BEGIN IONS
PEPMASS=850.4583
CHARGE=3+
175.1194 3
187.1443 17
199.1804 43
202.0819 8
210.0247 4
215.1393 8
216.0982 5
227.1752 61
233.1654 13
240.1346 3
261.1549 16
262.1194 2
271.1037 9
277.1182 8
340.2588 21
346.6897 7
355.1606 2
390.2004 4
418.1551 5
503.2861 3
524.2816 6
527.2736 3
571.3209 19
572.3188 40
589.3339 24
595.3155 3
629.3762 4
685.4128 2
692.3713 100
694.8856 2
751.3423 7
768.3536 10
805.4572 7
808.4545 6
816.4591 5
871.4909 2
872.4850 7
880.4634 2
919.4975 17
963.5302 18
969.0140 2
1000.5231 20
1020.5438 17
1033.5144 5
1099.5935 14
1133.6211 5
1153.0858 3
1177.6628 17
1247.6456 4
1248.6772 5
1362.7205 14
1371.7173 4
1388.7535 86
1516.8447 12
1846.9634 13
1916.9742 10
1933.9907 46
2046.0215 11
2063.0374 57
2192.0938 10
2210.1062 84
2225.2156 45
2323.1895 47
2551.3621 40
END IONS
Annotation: 175.1194 (y1+); 524.2816 (y4+); 595.3155 (y5+); 692.3713 (y6+); 346.6897 (y6++); 805.4572 (y7+); 919.4975 (y8+); 1020.5438 (y9+); 1133.6211 (y10+); 1388.7535 (y13+); 694.8856 (y13++); 1516.8447 (y14+); 880.4634 (y16++); 1846.9634 (y17+); 1933.9907 (y18+); 2063.0374 (y19+); 2210.1062 (y20+); 2323.1895 (y21+); 227.1752 (b2+); 340.2588 (b3+); 1033.5144 (b9+); 1371.7173 (y13-NH3+); 1916.9742 (y18-NH3+); 2046.0215 (y19-NH3+); 2192.0938 (y20-H2O+); 1153.0858 (y21-H2O++); 969.0140 (b18-H2O++); 199.1804 (a2+); 187.1443 (int. TL-CO); 202.0819 (int. SN); 215.1393 (int. TL); 216.0982 (int. TN); 277.1182 (int. FE); 390.2004 (int. LFE); 418.1551 (int. ESSN); 503.2861 (int. LLFE)
Putative IDs:
* LLLFESSNEKPGTLTNLPAYVSR [99%]
Modified residues: none | Elemental formula: C115H185N29O36 | Theoretical neutral mass: 2548.3537 Da | Share of listed intensity explained: 68% | Cleavages seen: 16 of 22 | Source protein: Heat shock protein 75 kDa, mitochondrial (NEMVEDRAFT_v1g162107, A7RS03) | Protein positions: 395-417 | Species: Nematostella vectensis | Measured neutral mass: 2548.353 Da | Order taken from the database: N8-E9, P11-T13, Y20-S22

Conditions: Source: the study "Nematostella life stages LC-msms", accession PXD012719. The sample was sourced from Nematostella vectensis. Enzyme used for proteolysis: trypsin. Spectrometer: Q Exactive. These are deconvoluted peaks, so an ion of higher charge, the precursor included, can appear at its 1+ m/z.